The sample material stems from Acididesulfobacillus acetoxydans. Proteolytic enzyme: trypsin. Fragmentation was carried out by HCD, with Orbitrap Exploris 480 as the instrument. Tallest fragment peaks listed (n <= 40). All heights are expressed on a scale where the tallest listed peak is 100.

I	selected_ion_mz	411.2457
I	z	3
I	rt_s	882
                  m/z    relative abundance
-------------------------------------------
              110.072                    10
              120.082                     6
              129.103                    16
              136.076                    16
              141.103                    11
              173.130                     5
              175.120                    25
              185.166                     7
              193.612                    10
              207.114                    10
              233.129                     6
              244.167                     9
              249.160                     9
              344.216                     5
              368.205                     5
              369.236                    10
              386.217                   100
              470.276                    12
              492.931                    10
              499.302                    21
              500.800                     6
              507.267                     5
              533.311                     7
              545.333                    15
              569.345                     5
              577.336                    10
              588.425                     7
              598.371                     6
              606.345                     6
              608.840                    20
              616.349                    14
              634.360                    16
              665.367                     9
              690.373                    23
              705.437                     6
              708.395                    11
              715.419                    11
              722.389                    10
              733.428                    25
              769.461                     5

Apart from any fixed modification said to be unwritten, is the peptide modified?
No, none to report.

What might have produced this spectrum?
KLYGATVIPNR (prob. 0.99)

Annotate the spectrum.
136.076 = Imm-Y, 175.120 = y1, 193.612 = y3(2+), 368.205 = y3-18, 386.217 = y3, 499.302 = y4, 533.311 = b5, 598.371 = y5, 616.349 = b6-18, 634.360 = b6, 705.437 = a7, 715.419 = b7-18, 733.428 = b7
Likely co-fragmented peptide: VLDHSLVTPPR (3+, m/z 411.91): 470.276 = y4, 569.345 = y5, 665.367 = b6, 769.461 = y7